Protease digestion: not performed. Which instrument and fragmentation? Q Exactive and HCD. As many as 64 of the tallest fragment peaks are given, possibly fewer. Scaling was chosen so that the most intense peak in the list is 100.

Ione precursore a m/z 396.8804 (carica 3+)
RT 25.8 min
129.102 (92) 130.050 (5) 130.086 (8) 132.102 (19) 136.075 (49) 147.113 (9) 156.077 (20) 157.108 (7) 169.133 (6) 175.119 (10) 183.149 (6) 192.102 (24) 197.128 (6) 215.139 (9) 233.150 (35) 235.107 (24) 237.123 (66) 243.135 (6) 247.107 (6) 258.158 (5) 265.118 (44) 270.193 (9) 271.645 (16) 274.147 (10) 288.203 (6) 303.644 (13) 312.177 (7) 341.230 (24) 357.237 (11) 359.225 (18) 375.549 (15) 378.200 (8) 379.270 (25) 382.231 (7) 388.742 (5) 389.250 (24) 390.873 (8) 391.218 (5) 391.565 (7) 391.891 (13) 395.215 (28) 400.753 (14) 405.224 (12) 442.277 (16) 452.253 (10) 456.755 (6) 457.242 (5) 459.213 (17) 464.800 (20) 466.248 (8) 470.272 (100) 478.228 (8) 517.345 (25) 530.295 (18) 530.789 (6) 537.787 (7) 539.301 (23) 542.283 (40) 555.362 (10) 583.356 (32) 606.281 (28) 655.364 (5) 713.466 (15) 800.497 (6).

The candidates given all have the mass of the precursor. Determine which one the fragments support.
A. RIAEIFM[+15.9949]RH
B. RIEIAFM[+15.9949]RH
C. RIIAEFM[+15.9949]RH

Result: A, RIAEIFM[+15.9949]RH. Tally of matched b and y ions: 9 for A, 7 for B and 7 for C.

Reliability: very strong, 99%
What each peak is: {"y1": 156.077, "b2": 270.193, "y4-CH4SO 2+": 271.645, "y4 2+": 303.644, "y2": 312.177, "b3": 341.230, "p-CH4SO 3+": 375.549, "p-H2O 3+": 390.873, "y3-CH4SO": 395.215, "a4": 442.277, "y3": 459.213, "b4": 470.272, "y4-CH4SO": 542.283, "a5": 555.362, "b5": 583.356, "y4": 606.281, "y5-CH4SO": 655.364}